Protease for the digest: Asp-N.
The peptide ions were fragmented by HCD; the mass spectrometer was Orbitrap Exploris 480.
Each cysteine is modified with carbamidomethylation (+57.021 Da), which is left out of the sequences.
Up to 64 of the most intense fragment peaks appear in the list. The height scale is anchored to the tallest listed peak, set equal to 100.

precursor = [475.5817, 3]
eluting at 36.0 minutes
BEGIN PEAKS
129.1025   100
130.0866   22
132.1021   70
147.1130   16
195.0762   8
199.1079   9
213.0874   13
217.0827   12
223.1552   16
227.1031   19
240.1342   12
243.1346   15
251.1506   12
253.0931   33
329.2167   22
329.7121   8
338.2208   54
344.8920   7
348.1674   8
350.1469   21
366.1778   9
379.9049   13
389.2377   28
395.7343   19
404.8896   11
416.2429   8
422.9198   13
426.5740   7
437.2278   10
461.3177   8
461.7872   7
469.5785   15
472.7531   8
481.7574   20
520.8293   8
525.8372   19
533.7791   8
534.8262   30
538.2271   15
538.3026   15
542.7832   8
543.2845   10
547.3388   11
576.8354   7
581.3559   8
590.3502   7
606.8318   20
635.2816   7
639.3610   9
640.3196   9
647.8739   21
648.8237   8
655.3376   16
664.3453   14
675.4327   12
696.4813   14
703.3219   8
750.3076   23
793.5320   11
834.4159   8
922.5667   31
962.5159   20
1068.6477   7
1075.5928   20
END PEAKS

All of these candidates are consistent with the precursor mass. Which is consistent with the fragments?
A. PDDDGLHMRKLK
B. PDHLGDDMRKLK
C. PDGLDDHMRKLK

It's B: PDHLGDDMRKLK. Series b and y, matched ions: 7 for A, 14 for B and 7 for C.

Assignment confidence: confident
Labelled peaks: y1 at 147.1130, y5 at 675.4327, y5^2 at 338.2208, y6^2 at 395.7343, y8 at 962.5159, y8^2 at 481.7574, y9 at 1075.5928, y9^2 at 538.3026, y10^2 at 606.8318, y10^3 at 404.8896, y11^2 at 664.3453, b2 at 213.0874, b3 at 350.1469, b6 at 635.2816, b7 at 750.3076, y1-H2O at 129.1025, y1-NH3 at 130.0866, y8-H2O^2 at 472.7531, y11-H2O^2 at 655.3376, b2-H2O at 195.0762, precursor-H2O^3 at 469.5785, DHL internal at 366.1778, MRK internal at 416.2429